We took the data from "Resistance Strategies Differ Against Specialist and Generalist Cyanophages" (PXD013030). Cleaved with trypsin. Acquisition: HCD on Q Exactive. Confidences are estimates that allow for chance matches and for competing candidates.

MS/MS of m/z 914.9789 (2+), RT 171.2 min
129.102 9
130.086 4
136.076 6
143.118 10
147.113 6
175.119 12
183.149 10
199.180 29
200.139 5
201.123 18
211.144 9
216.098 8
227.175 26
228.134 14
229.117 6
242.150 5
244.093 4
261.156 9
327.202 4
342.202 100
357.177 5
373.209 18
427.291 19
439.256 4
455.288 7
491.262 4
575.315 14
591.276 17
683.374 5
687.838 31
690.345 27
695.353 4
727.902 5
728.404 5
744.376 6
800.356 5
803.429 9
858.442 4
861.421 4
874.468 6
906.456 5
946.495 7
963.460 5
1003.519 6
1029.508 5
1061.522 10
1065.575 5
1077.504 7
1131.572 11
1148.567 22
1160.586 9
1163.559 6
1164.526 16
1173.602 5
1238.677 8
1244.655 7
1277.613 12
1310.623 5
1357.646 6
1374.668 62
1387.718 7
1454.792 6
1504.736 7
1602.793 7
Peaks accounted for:
y1-H2O: 129.10
y1-NH3: 130.09
y1: 147.11
IP-CO internal: 183.15
a2: 199.18
NI-CO internal: 200.14
IS internal: 201.12
IP internal: 211.14
b2: 227.18
NI internal: 228.13
ID internal: 229.12
y2: 261.16
b3: 342.20
a4: 427.29
IDIP internal: 439.26
b4: 455.29
y5: 575.32
y12 2+: 687.84
y6: 690.35
y13 2+: 744.38
y7: 803.43
y15 2+: 858.44
parent-NH3 2+: 906.46
y8: 963.46
y9: 1077.50
y10: 1164.53
y11: 1277.61
y12-NH3: 1357.65
y12: 1374.67
y14: 1602.79
Peptide call: LIDIPISNC[Carbamidomethyl]IN[Deamidated]SNINK
Estimated confidence: near certain, 98%
Other contenders: none
Mods: carbamidomethylation on C9 and deamidation on N11; Elemental formula: C78H133N21O27S; Theoretical neutral mass: 1827.9400 Da; Matched intensity: 66%; Stretches of unproven order: S12-I14